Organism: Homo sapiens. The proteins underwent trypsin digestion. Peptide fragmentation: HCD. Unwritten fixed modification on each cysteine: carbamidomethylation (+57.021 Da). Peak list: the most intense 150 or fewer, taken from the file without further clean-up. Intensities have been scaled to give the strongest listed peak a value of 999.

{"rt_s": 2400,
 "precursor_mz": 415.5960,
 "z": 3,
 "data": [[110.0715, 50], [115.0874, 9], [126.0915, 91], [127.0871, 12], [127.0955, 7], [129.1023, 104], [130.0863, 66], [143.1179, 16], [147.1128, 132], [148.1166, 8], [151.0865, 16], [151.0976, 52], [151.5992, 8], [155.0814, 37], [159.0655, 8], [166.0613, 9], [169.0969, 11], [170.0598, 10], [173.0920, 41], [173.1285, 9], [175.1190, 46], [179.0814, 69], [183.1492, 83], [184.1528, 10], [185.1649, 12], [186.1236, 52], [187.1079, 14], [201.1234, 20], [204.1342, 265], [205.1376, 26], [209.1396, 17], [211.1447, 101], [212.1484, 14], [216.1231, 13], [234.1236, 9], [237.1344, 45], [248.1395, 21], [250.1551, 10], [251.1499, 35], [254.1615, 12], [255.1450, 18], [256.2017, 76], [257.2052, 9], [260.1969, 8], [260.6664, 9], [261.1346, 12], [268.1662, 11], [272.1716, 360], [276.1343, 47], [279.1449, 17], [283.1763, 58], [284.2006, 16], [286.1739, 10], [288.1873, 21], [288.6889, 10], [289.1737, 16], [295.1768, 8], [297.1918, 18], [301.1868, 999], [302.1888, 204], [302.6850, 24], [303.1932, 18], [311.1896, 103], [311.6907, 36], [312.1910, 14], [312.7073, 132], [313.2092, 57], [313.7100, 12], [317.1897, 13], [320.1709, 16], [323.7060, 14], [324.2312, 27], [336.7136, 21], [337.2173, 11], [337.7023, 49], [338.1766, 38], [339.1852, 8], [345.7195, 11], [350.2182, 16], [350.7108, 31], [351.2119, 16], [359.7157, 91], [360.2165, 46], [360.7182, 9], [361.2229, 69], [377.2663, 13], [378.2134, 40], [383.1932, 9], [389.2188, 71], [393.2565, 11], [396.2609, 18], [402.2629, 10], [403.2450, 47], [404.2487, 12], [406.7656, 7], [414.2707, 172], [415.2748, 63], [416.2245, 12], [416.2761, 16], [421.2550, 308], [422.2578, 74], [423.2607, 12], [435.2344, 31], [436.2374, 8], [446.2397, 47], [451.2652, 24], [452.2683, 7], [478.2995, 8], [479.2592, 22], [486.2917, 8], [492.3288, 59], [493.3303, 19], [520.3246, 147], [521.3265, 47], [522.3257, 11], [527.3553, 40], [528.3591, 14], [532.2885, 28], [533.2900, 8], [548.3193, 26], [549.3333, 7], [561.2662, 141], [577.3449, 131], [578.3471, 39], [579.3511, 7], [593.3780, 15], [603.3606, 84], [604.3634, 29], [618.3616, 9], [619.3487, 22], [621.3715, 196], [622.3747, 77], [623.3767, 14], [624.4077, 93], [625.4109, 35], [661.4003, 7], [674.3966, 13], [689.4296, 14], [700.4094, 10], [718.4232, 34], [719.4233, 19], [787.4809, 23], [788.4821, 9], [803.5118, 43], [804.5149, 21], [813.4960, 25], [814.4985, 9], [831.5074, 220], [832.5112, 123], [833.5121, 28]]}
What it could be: {"(ac)-KIHVTPLIPGK": "confident"}
Chemical formula: C59H101N15O14
Intensity explained: 70%
Backbone bonds with an ion: 8 of 10
Protein match: Cleavage stimulation factor subunit 2 tau variant (CSTF2T, Q9H0L4)
Residues: 194-204
Matched peaks: 110.0715 = imm H; 127.0871 = int PG-CO; 129.1023 = y1-H2O; 130.0863 = y1-NH3; 143.1179 = a1; 147.1128 = y1; 148.1166 = y1 isotope; 151.0976 = y3++; 151.5992 = y3++ isotope; 155.0814 = int PG; 173.1285 = int VT-CO; 183.1492 = int PL-CO; 184.1528 = int PL-CO isotope; 186.1236 = y2-H2O; 187.1079 = y2-NH3; 201.1234 = int VT; 204.1342 = y2; 205.1376 = y2 isotope; 209.1396 = int HV-CO; 211.1447 = int PL; 212.1484 = int PL isotope; 237.1344 = int HV; 251.1499 = int IH; 256.2017 = a2; 257.2052 = a2 isotope; 260.6664 = b4++; 268.1662 = int IPG; 283.1763 = y3-H2O; 301.1868 = y3; 302.1888 = y3 isotope; 303.1932 = y3 2nd isotope; 311.1896 = b5++; 311.6907 = b5++ isotope; 312.1910 = int TPL; 312.7073 = y6++; 313.2092 = y6++ isotope; 313.7100 = y6++ 2nd isotope; 350.2182 = int IHV; 350.7108 = b6-H2O++; 351.2119 = b6-H2O++ isotope; 359.7157 = b6++; 360.2165 = b6++ isotope; 360.7182 = b6++ 2nd isotope; 393.2565 = a3; 396.2609 = y4-H2O; 403.2450 = b3-H2O; 404.2487 = b3-H2O isotope; 421.2550 = b3; 422.2578 = b3 isotope; 423.2607 = b3 2nd isotope; 435.2344 = int HVTP; 436.2374 = int HVTP isotope; 451.2652 = int IHVT; 452.2683 = int IHVT isotope; 478.2995 = int PLIPG; 492.3288 = a4; 493.3303 = a4 isotope; 520.3246 = b4; 521.3265 = b4 isotope; 522.3257 = b4 2nd isotope; 527.3553 = y5; 528.3591 = y5 isotope; 593.3780 = a5; 603.3606 = b5-H2O; 604.3634 = b5-H2O isotope; 621.3715 = b5; 622.3747 = b5 isotope; 623.3767 = b5 2nd isotope; 624.4077 = y6; 625.4109 = y6 isotope; 700.4094 = b6-H2O; 718.4232 = b6; 719.4233 = b6 isotope; 803.5118 = a7; 804.5149 = a7 isotope; 813.4960 = b7-H2O; 814.4985 = b7-H2O isotope; 831.5074 = b7; 832.5112 = b7 isotope; 833.5121 = b7 2nd isotope